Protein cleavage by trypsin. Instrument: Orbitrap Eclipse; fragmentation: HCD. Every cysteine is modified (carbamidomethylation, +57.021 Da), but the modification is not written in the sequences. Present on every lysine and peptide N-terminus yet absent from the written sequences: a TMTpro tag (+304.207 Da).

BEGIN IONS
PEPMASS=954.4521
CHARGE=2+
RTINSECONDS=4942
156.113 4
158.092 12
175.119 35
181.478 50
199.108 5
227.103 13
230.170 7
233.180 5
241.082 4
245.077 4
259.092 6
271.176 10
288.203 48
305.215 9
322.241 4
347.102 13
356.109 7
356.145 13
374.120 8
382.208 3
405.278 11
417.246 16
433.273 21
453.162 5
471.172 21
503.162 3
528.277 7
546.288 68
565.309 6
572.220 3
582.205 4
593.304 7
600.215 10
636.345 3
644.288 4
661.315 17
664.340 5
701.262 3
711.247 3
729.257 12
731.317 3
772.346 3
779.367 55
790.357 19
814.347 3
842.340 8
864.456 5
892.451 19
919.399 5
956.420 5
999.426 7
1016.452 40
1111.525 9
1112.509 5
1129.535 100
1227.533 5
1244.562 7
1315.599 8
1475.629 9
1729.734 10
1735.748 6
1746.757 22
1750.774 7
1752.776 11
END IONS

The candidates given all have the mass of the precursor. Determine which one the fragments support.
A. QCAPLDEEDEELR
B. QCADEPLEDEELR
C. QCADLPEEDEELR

C fits best. b and y ions that find a matching peak: 13 for A, 14 for B and 17 for C.

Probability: 0.99
Peak annotations:
175.119 → y(1)
288.203 → y(2)
417.246 → y(3)
546.288 → y(4)
661.315 → y(5)
790.357 → y(6)
919.399 → y(7)
1016.452 → y(8)
1129.535 → y(9)
1244.562 → y(10)
1315.599 → y(11)
1475.629 → y(12)
433.273 → b(1)
593.304 → b(2)
664.340 → b(3)
779.367 → b(4)
892.451 → b(5)
158.092 → y(1)-NH3
271.176 → y(2)-NH3
528.277 → y(4)-H2O
644.288 → y(5)-NH3
772.346 → y(6)-H2O
999.426 → y(8)-NH3
1111.525 → y(9)-H2O
1112.509 → y(9)-NH3
1227.533 → y(10)-NH3
405.278 → a(1)
565.309 → a(2)
636.345 → a(3)
864.456 → a(5)
199.108 → int(PE-CO)
227.103 → int(PE)
241.082 → int(EE-H2O)
245.077 → int(ED)
259.092 → int(EE)
347.102 → int(CAD)
356.109 → int(EED-H2O)
356.145 → int(PEE)
374.120 → int(EED)
471.172 → int(PEED)
503.162 → int(EEDE)
600.215 → int(PEEDE)
729.257 → int(PEEDEE)
305.215 → intact tag